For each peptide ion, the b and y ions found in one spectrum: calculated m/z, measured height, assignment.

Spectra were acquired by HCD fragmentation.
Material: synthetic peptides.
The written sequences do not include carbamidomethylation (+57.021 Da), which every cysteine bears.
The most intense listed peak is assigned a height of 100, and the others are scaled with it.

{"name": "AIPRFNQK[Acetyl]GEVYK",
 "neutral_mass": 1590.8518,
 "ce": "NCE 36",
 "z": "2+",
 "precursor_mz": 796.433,
 "mz": [147.113,185.128,310.176,409.245,438.282,499.283,527.793,592.315,595.309,699.394,704.373,765.414,827.452,997.558,1007.516,1054.579,1183.622,1282.690,1407.738,1445.754],
 "intensity": [40.0,10.0,56.0,8.0,5.0,5.0,2.0,2.0,6.0,7.0,14.0,2.0,11.0,13.0,2.0,19.0,100.0,18.0,12.0,6.0],
 "assignment": ["y1","b2","y2","y3","b4","b8++","b9++","b10++","y5","b6","y11++","y6","b7","b8","y8","b9","b10","b11","y11","b12"]}

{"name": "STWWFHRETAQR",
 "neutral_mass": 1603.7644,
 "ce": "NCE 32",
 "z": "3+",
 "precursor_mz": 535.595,
 "mz": [159.092,175.119,189.087,374.215,375.166,380.707,449.236,475.262,522.770,604.305,615.810,708.850,759.373],
 "intensity": [45.0,8.0,10.0,2.0,3.0,9.0,18.0,4.0,48.0,4.0,100.0,82.0,6.0],
 "assignment": ["W immonium","y1","b2","y3","b3","y6++","y7++","y4","y8++","y5","y9++","y10++","y11++"]}

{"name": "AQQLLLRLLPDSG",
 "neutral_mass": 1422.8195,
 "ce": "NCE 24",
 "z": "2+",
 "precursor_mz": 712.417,
 "mz": [163.071,200.103,328.162,375.151,412.261,441.246,468.803,488.235,525.345,554.330,612.869,667.414,674.901,757.420,823.515,870.504,936.599,983.588,1049.683,1096.672,1224.731],
 "intensity": [1.0,7.0,6.0,100.0,2.0,4.0,5.0,7.0,4.0,3.0,2.0,1.0,2.0,4.0,2.0,5.0,6.0,5.0,59.0,4.0,5.0],
 "assignment": ["y2","b2","b3","y4","b7++","b4","b8++","y5","b9++","b5","y11++","b6","b12++","y7","b7","y8","b8","y9","b9","y10","y11"]}

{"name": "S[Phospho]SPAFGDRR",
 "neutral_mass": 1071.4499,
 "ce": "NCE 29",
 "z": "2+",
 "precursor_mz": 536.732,
 "mz": [175.119,325.672,331.220,361.191,409.717,453.233,503.268,650.337,721.374],
 "intensity": [22.0,7.0,85.0,2.0,100.0,80.0,8.0,9.0,7.0],
 "assignment": ["y1","y5++","y2","y6++","y7++","y8++","y4","y5","y6"]}

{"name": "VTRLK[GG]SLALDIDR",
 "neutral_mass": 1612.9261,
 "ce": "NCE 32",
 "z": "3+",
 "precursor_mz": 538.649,
 "mz": [175.119,201.123,290.146,316.174,351.693,356.727,357.224,400.243,403.230,456.785,470.309,492.303,518.257,631.341,702.378,707.412,712.446,757.936,799.478,815.462,902.494,912.562,983.600],
 "intensity": [26.0,17.0,6.0,4.0,2.0,7.0,11.0,5.0,46.0,8.0,8.0,8.0,87.0,97.0,100.0,11.0,18.0,34.0,14.0,13.0,21.0,10.0,14.0],
 "assignment": ["y1","b2","y2","y5++","y6++","b5++","b3","b6++","y3","b7++","b4","b8++","y4","y5","y6","y11++","b5","y12++","b6","y7","y8","b7","b8"]}

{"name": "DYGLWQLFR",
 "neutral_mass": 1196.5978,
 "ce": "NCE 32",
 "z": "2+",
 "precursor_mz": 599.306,
 "mz": [175.119,279.098,322.187,336.119,375.208,435.271,449.203,563.330,635.282,749.409,862.493,919.515],
 "intensity": [17.0,36.0,15.0,62.0,4.0,18.0,5.0,33.0,3.0,100.0,17.0,84.0],
 "assignment": ["y1","b2","y2","b3","y5++","y3","b4","y4","b5","y5","y6","y7"]}

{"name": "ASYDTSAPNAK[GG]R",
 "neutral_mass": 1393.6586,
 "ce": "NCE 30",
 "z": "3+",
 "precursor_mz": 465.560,
 "mz": [159.076,175.119,244.651,350.198,385.717,417.257,429.233,437.167,479.757,488.294,537.270,538.214,602.337,618.802,625.246,699.390,770.427,857.459,958.506,1073.533],
 "intensity": [17.0,5.0,1.0,71.0,5.0,9.0,2.0,3.0,4.0,16.0,4.0,4.0,30.0,1.0,2.0,100.0,16.0,16.0,8.0,6.0],
 "assignment": ["b2","y1","y3++","y5++","y6++","y2","y7++","b4","y8++","y3","y9++","b5","y4","y10++","b6","y5","y6","y7","y8","y9"]}

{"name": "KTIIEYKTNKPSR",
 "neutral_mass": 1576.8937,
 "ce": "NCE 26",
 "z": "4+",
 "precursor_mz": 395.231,
 "mz": [175.119,180.106,230.150,244.153,262.151,277.500,301.174,331.854,343.234,351.698,359.204,407.240,412.563,415.746,450.258,456.318,483.940,497.277,546.308,561.799,585.361,601.342,610.356,618.341,674.883,702.389,748.424,830.484],
 "intensity": [6.8,35.1,2.7,1.4,13.5,2.7,2.7,55.4,17.6,23.0,100.0,5.4,12.2,27.0,9.5,12.2,18.9,39.2,2.7,40.6,9.5,5.4,5.4,89.2,4.1,10.8,2.7,2.7],
 "assignment": ["y1","y3++","b2","y4++","y2","y7+++","y5++","y8+++","b3","y6++","y3","b10+++","y10+++","y7++","y11+++","b4","y12+++","y8++","b9++","y9++","b5","y5","b10++","y10++","y11++","y6","b6","y7"]}

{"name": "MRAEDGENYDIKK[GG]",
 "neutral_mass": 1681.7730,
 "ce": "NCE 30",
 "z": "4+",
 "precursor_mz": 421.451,
 "mz": [131.081,144.578,244.618,251.671,261.156,288.149,302.131,309.184,330.642,359.186,389.251,390.716,447.738,488.229,502.335,517.918,603.255,617.362,660.277,780.425,789.320,894.468,903.362],
 "intensity": [12.0,4.0,14.0,8.0,41.0,51.0,15.0,4.0,9.0,27.0,53.0,21.0,5.0,95.0,37.0,4.0,73.0,64.0,100.0,27.0,35.0,10.0,15.0],
 "assignment": ["y1++","b2++","b4++","y3++","y1","b2","b5++","y4++","b6++","b3","y2","y5++","y6++","b4","y3","y12+++","b5","y4","b6","y5","b7","y6","b8"]}

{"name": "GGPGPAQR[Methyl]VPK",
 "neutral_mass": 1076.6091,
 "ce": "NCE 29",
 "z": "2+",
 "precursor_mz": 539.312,
 "mz": [147.113,212.103,244.166,269.124,343.234,366.177,405.253,417.733,433.764,437.214,466.259,482.290,510.801,513.351,641.409,712.446,735.390,809.499,834.458,866.521],
 "intensity": [1.0,4.0,31.0,12.0,2.0,2.0,24.0,3.0,7.0,2.0,3.0,100.0,13.0,4.0,6.0,4.0,3.0,36.0,24.0,21.0],
 "assignment": ["y1","b3","y2","b4","y3","b5","y7++","b9++","y8++","b6","b10++","y9++","y10++","y4","y5","y6","b8","y7","b9","y8"]}